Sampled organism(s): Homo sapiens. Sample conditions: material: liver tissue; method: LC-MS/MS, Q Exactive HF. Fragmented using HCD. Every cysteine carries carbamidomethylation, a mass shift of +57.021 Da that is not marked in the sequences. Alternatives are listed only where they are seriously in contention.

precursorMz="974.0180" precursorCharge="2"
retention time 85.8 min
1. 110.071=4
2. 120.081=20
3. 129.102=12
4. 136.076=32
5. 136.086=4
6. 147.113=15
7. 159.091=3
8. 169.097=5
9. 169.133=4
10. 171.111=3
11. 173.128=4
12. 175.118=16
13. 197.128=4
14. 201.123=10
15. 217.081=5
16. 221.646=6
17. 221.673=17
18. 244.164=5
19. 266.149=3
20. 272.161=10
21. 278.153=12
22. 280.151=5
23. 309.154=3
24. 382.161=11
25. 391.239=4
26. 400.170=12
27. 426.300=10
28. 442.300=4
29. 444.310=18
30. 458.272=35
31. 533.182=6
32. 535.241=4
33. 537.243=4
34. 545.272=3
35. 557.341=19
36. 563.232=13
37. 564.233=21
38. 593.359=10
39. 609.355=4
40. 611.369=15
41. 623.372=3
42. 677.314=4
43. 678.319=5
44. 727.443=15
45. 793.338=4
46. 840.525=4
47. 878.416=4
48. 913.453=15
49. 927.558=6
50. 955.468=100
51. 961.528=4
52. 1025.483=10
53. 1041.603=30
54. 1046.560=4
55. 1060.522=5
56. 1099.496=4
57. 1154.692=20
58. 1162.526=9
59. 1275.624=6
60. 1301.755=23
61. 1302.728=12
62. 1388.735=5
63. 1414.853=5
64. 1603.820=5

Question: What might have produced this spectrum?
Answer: TDNSDLFINSIGIVPSVR, 90%

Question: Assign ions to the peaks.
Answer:
- y1, 175.12
- y4, 458.27
- y5, 557.34
- y7, 727.44
- y8, 840.53
- y9, 927.56
- y10, 1041.60
- y11, 1154.69
- y12, 1301.76
- y13, 1414.85
- b2, 217.08
- b5, 533.18
- b7, 793.34
- Imm-F, 120.08